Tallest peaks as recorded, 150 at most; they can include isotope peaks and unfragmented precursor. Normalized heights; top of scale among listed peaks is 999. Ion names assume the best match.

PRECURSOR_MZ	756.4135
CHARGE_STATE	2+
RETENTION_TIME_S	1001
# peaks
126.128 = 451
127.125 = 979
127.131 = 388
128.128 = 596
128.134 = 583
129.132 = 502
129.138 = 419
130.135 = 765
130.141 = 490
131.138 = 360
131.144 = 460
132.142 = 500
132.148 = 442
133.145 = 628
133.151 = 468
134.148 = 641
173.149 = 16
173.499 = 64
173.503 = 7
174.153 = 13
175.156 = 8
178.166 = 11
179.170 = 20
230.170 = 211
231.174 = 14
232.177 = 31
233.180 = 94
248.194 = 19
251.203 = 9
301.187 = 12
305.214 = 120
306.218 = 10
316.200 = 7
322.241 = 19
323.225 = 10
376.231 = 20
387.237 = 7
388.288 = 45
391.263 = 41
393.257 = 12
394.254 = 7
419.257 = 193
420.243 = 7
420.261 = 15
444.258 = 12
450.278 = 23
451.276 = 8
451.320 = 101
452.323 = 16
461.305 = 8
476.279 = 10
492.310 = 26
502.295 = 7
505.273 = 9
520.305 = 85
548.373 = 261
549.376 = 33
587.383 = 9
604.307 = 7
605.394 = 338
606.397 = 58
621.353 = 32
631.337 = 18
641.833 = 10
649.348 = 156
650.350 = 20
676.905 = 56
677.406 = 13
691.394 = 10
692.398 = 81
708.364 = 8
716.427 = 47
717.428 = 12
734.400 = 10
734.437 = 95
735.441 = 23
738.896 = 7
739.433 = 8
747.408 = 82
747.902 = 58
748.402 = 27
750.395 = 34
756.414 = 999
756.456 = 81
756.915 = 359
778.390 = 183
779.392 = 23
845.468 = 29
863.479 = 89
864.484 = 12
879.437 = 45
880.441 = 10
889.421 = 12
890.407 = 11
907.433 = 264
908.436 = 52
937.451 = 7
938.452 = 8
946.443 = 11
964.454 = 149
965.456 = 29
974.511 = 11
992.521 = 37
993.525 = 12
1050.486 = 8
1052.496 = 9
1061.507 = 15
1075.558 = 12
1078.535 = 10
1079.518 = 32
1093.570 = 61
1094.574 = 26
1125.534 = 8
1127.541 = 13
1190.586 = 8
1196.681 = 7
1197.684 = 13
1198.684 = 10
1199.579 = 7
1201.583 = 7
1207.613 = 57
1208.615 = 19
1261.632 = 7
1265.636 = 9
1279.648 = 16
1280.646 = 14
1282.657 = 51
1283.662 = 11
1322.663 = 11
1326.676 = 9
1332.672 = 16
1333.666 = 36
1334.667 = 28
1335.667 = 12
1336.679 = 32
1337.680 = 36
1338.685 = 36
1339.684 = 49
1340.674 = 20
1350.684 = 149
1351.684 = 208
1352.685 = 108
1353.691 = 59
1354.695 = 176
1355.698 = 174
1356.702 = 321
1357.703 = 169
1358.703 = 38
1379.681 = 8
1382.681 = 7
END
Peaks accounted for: 451.320 y1 +K(tmtpro); 548.373 y2 +P; 605.394 y3 +G; 734.437 y4 +E; 863.479 y5 +E; 992.521 y6 +E; 1093.570 y7 +T; 419.257 b1 +(tmtpro)-N; 520.305 b2 +T; 649.348 b3 +E; 778.390 b4 +E; 907.433 b5 +E; 964.454 b6 +G; 1061.507 b7 +P; 587.383 y3-H2O; 716.427 y4-H2O; 845.468 y5-H2O; 974.511 y6-H2O; 1075.558 y7-H2O; 502.295 b2-H2O; 631.337 b3-H2O; 889.421 b5-H2O; 890.407 b5-NH3; 946.443 b6-H2O; 391.263 a1; 492.310 a2; 621.353 a3; 750.395 a4; 879.437 a5; 747.408 p-H2O^2; 756.414 p^2; 305.214 whole tag; 126.128 reporter ion; 127.125 reporter ion; 127.131 reporter ion; 128.128 reporter ion; 128.134 reporter ion; 129.132 reporter ion; 129.138 reporter ion; 130.135 reporter ion; 130.141 reporter ion; 131.138 reporter ion; 131.144 reporter ion; 132.142 reporter ion; 132.148 reporter ion; 133.145 reporter ion; 133.151 reporter ion; 134.148 reporter ion; 306.218 whole tag isotope; 420.261 b1 isotope; 452.323 y1 isotope; 549.376 y2 isotope; 606.397 y3 isotope; 650.350 b3 isotope; 717.428 y4-H2O isotope; 735.441 y4 isotope; 756.915 p^2 isotope; 779.392 b4 isotope; 864.484 y5 isotope; 880.441 a5 isotope; 908.436 b5 isotope; 965.456 b6 isotope; 993.525 y6 isotope; 1094.574 y7 isotope
First choice: (tmtpro)-NTEEEGPK(tmtpro)
Reliability: 99%
Runners-up: none
Mods: a TMTpro tag on the N-terminus and a TMTpro tag on K8
Molecular formula: C52[13C]14H108N12[15N]4O23
Matched intensity: 80%
Bonds covered: 7 of 7
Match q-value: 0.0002
Order taken from the database: none

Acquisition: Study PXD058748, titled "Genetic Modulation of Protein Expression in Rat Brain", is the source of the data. Sample organism: Rattus norvegicus. Sample details: material: whole brain. Proteolytic enzyme: trypsin. Spectra were recorded on Orbitrap Fusion using HCD fragmentation.